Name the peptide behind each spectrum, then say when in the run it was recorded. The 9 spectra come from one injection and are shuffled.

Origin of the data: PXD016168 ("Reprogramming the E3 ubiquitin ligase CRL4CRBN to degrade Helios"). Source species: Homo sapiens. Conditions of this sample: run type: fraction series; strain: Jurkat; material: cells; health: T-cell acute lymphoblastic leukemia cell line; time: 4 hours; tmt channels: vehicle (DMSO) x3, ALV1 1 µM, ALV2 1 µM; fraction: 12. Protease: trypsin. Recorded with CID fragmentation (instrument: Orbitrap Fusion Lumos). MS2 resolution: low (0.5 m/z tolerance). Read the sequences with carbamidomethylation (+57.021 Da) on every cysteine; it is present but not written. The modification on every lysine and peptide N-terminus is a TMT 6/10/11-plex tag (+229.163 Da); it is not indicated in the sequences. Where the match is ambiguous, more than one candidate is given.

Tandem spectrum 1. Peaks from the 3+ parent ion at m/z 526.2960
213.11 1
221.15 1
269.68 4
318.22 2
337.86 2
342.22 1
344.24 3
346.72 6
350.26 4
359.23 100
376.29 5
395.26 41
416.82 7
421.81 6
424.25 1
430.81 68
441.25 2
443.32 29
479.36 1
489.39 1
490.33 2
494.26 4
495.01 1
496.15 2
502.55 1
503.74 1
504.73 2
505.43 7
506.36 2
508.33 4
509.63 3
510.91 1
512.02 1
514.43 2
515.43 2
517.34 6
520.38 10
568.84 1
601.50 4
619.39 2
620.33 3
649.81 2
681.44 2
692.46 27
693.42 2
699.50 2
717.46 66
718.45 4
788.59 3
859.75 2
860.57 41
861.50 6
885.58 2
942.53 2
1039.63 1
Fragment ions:
ion	m/z
y1	376.29
y2	505.43
y3	620.33
y4	717.46
y4++	359.23
y5	788.59
y6	885.58
y6++	443.32
y7	942.53
y8	1039.63
b2	344.24
b3	441.25
b6	692.46
b6++	346.72
b7++	395.26
b8	860.57
b8++	430.81
b11++	601.50
b8-H2O++	421.81
y2 M+1	506.36
b6 M+1	693.42
y4 M+1	718.45
b8 M+1	861.50
First choice: GGPPPGPAPDEK
Confidence: confident
Recorded at 32.0 min

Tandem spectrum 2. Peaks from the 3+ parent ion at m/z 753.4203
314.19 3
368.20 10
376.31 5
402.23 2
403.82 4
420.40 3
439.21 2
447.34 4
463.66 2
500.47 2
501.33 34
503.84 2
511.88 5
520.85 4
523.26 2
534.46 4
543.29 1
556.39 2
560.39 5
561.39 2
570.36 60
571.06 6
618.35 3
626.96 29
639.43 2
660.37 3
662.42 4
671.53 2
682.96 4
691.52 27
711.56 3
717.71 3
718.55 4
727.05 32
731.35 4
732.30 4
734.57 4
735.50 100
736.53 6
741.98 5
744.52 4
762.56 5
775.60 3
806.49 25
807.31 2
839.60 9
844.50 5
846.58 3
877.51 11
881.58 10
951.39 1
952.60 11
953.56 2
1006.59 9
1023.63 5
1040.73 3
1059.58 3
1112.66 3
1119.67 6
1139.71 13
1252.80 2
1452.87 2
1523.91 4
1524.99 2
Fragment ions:
ion	m/z
y1	376.31
y4	735.50
y4++	368.20
y5	806.49
y5++	403.82
y6	877.51
y6++	439.21
y7	1006.59
y8	1119.67
y8++	560.39
b3	501.33
b5	711.56
b6	839.60
b8	1040.73
b8++	520.85
b9	1139.71
b9++	570.36
b10	1252.80
b10++	626.96
b11++	691.52
b12	1452.87
b12++	727.05
b13	1523.91
b13++	762.56
b8-NH3	1023.63
b8-H2O++	511.88
y4 M+1	736.53
y5 M+1	807.31
b13 M+1	1524.99
First choice: ATVPLQSNVIEAAPDM(ox)K
Confidence: confident
Recorded at 114.1 min

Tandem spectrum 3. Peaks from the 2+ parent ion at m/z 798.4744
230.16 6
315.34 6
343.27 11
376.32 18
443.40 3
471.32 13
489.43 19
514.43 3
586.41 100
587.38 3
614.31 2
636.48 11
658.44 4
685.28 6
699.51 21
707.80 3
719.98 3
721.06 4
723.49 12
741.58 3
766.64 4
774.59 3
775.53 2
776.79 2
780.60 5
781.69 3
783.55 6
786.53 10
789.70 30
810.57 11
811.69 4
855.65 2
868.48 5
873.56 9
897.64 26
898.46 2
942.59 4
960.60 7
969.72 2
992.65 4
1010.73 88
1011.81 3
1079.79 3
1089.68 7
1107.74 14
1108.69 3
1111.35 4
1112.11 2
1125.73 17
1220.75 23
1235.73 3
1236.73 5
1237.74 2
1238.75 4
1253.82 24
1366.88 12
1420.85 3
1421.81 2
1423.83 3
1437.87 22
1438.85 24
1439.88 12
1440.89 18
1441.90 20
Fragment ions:
ion	m/z
y1	376.32
y2	489.43
y3	636.48
y4	723.49
y5	810.57
y6	897.64
y7	1010.73
y8	1125.73
y9	1253.82
b1	343.27
b2	471.32
b3	586.41
b4	699.51
b5	786.53
b6	873.56
b7	960.60
b9	1220.75
y7-H2O	992.65
y9-H2O	1235.73
y9-NH3	1236.73
b6-H2O	855.65
b7-H2O	942.59
b8-H2O	1089.68
a1	315.34
a2	443.40
b8 or y8-H2O	1107.74
precursor-H2O++	789.70
b3 M+1	587.38
y5 M+1	811.69
y6 M+1	898.46
y7 M+1	1011.81
y9-NH3 M+1	1237.74
First choice: LQDLSSSFLK
Confidence: confident
Recorded at 162.0 min

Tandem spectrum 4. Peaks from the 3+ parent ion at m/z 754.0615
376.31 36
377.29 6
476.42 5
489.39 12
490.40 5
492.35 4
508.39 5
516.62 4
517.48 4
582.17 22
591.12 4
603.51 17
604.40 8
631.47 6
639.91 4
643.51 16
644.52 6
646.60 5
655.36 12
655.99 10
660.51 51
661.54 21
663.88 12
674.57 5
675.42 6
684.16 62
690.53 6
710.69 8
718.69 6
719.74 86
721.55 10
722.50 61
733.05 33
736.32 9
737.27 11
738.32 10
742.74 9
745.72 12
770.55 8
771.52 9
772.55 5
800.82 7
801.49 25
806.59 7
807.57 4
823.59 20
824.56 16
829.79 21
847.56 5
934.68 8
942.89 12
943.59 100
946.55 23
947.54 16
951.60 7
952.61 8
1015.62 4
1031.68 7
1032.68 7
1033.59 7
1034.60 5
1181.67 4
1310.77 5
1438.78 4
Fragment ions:
ion	m/z
y1	376.31
y2	489.39
y3	603.51
y4	660.51
y5	823.59
y7	951.60
y7++	476.42
b3	631.47
b5	847.56
b6	946.55
b7	1033.59
b9++	655.36
b10++	684.16
b11++	719.74
b13++	829.79
b15++	942.89
y4-NH3	643.51
b7-H2O	1015.62
y1 M+1	377.29
y2 M+1	490.40
y3 M+1	604.40
y4-NH3 M+1	644.52
y4 M+1	661.54
b6 M+1	947.54
b7 M+1	1034.60
First choice: CIQSEVSFEGAYGNLK
Confidence: confident
Recorded at 133.9 min

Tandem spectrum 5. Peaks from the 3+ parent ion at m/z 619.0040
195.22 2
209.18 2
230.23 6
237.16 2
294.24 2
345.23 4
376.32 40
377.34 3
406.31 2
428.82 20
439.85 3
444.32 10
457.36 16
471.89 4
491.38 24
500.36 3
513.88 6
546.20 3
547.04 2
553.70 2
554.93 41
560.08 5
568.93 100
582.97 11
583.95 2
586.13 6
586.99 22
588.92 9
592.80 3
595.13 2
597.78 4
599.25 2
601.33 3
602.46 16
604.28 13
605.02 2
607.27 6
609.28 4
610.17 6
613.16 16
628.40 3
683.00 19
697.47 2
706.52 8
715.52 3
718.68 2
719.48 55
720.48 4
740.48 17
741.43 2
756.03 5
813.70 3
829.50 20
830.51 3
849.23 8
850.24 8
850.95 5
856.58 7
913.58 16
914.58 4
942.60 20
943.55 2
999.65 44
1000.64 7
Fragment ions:
ion	m/z
y1	376.32
y2	491.38
y4	719.48
y5	856.58
y5++	428.82
y6	913.58
y6++	457.36
y7++	513.88
y11++	706.52
y12++	756.03
b1	345.23
b2	444.32
b4	628.40
b5	715.52
b6	829.50
b7	942.60
b7++	471.89
b8	999.65
b8++	500.36
b9++	568.93
b11++	683.00
b12++	740.48
y3-H2O	602.46
b6-H2O++	406.31
precursor-H2O+++	613.16
y1 M+1	377.34
y4 M+1	720.48
b6 M+1	830.51
y6 M+1	914.58
b7 M+1	943.55
b8 M+1	1000.64
First choice: DVPSSNIGHVEDK
Confidence: confident
Recorded at 40.6 min

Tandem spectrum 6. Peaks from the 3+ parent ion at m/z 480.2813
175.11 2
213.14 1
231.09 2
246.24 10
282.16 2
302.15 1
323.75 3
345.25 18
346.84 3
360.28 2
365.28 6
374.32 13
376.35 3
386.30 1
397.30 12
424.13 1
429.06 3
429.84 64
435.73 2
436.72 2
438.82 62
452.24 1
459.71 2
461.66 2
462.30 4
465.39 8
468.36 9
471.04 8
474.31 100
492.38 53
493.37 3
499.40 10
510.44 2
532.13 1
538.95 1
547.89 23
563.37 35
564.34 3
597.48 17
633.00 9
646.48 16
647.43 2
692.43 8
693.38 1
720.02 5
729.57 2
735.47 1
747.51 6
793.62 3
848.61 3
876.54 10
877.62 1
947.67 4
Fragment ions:
ion	m/z
y2	246.24
y3	345.25
y4	492.38
y5	563.37
y6	692.43
y6++	346.84
y7	793.62
y7++	397.30
y8++	471.04
b3	499.40
b4	646.48
b4++	323.75
b5	747.51
b5++	374.32
b6	876.54
b6++	438.82
b7	947.67
b8++	547.89
b9++	597.48
b10++	633.00
b5-H2O++	365.28
b6-H2O++	429.84
b7-H2O++	465.39
y4 M+1	493.37
y5 M+1	564.34
b4 M+1	647.43
y6 M+1	693.38
b6 M+1	877.62
First choice: GVIFTEAFVAR
Confidence: confident
Recorded at 154.0 min

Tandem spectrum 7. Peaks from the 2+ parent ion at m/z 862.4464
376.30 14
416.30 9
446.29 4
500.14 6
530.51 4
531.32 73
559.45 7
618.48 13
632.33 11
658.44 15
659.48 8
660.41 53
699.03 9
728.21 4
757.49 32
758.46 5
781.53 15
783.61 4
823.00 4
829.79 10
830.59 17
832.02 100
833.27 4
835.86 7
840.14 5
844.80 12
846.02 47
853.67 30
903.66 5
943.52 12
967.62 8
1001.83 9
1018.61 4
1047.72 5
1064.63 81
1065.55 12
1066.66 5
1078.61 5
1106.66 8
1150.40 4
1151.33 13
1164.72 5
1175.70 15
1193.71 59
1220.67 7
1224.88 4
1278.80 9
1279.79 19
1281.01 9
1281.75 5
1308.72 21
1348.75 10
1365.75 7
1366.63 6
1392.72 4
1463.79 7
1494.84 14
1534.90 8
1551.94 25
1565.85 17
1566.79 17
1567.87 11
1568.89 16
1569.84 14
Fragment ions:
ion	m/z
y1	376.30
y3	618.48
y4	781.53
y5	967.62
y6	1064.63
y7	1193.71
y8	1308.72
b1	416.30
b2	531.32
b3	660.41
b4	757.49
b5	943.52
b6	1106.66
b7	1220.67
b8	1348.75
y6-NH3	1047.72
y7-H2O	1175.70
a3	632.33
a6	1078.61
precursor-H2O++	853.67
b4 M+1	758.46
y6 M+1	1065.55
First choice: WDEPWYNQK
Confidence: confident
Recorded at 118.8 min

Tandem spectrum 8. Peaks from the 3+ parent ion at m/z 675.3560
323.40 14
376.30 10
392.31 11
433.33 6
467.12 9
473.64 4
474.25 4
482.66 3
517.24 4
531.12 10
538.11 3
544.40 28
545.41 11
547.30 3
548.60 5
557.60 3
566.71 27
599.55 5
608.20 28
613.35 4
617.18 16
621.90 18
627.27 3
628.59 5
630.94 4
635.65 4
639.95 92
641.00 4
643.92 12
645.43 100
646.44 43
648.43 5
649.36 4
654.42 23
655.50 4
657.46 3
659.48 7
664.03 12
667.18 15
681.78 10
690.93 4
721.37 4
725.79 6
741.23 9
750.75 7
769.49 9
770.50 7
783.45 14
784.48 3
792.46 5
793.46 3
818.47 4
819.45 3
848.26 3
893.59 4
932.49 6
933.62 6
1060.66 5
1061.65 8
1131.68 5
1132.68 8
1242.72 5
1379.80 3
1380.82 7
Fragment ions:
ion	m/z
y1	376.30
y2	433.33
y4	645.43
y4++	323.40
y5	792.46
y6	893.59
y11++	741.23
b3	544.40
b5	769.49
b6	932.49
b6++	467.12
b7	1060.66
b7++	531.12
b8	1131.68
b8++	566.71
b9++	617.18
b10	1379.80
b9-H2O++	608.20
b10-H2O++ or b10-NH3++	681.78
b3 M+1	545.41
y4 M+1	646.44
y5 M+1	793.46
First choice: NSLPQYQATM(ox)PDGK
Confidence: confident
Recorded at 56.1 min

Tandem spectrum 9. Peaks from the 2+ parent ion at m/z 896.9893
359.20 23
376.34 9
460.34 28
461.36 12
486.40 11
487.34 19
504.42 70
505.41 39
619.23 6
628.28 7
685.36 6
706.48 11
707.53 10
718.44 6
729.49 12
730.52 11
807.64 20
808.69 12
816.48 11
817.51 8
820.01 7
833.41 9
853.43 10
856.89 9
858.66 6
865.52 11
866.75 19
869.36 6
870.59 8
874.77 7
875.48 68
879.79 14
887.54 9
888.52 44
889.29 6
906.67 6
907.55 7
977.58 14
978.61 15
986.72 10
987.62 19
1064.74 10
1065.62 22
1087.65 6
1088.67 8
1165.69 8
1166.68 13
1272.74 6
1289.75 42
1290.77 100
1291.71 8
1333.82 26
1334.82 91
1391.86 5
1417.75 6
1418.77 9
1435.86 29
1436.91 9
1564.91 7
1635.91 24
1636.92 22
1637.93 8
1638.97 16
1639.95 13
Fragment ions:
ion	m/z
y1	376.34
y2	504.42
y4	706.48
y5	807.64
y6	906.67
y7	977.58
y8	1064.74
y9	1165.69
y11	1333.82
b1	359.20
b2	460.34
b4	628.28
b5	729.49
b6	816.48
b7	887.54
b8	986.72
b9	1087.65
b11	1289.75
b12	1417.75
y2-H2O	486.40
y2-NH3	487.34
b7-NH3	870.59
b11-NH3	1272.74
b2 M+1	461.36
y5 M+1	808.69
First choice: ETPATSAVTSDQK
Confidence: confident
Recorded at 33.3 min